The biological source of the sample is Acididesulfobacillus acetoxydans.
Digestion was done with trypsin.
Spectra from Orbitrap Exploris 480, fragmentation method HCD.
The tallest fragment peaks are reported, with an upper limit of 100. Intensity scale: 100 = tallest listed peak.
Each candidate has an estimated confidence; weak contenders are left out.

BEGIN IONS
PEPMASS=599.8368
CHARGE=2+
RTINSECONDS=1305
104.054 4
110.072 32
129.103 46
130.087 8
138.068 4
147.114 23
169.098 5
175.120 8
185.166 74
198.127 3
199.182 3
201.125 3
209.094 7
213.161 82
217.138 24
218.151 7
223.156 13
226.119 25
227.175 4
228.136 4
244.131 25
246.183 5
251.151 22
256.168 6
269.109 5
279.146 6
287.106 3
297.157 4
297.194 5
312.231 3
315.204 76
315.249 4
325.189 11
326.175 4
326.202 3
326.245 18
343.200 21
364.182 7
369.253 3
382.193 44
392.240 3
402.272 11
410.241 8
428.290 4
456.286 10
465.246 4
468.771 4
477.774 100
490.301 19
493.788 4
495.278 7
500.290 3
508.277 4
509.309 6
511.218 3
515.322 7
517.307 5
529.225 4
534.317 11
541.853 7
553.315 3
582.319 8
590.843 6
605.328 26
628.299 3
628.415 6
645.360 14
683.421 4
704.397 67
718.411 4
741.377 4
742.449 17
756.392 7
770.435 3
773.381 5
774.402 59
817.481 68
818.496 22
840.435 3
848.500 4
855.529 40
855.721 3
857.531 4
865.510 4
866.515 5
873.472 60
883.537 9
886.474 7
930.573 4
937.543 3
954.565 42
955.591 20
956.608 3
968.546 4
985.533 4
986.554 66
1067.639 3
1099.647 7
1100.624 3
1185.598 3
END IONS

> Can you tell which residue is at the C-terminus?
Arginine [R].

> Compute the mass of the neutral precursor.
1197.659 Da, from (m/z − 1.00728) × 2.

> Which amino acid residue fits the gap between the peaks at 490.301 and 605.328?
The residue mass of aspartate (D) is 115.027, which matches the gap of 115.027.

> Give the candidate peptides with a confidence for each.
MIHLVDTTLR 0.99

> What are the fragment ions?
104.05 (immonium M), 110.07 (immonium H), 175.12 (y1+), 217.14 (a2+), 364.18 (b3-H2O+), 382.19 (b3+), 465.25 (int(HLVD)), 468.77 (y8-H2O++), 477.77 (y8++), 490.30 (y4+), 495.28 (b4+), 534.32 (y9++), 605.33 (y5+), 704.40 (y6+), 817.48 (y7+)
Probably co-isolated: DKVLNISIPAK/2 at m/z 599.37, with 147.11 (y1+), 218.15 (y2+), 244.13 (b2+), 315.20 (y3+), 343.20 (b3+), 428.29 (y4+), 456.29 (b4+), 515.32 (y5+), 742.45 (y7+), 855.53 (y8+)